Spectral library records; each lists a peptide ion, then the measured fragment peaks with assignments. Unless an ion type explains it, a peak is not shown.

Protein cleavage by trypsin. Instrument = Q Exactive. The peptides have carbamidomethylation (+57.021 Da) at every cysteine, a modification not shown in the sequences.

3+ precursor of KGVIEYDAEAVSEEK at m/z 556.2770
102.055	364	E immonium
129.102	637	y1-H2O
130.086	272	y1-NH3
136.075	999	Y immonium
143.117	84	int AV-CO
147.112	212	y1
171.113	89	int AV
186.123	82	b2
201.088	81	int AE
217.081	133	int SE
258.144	286	y2-H2O
276.155	166	y2
285.193	91	b3
492.227	599	y4
527.316	144	b5
591.301	105	y5
662.335	111	y6
Reliability: 0.99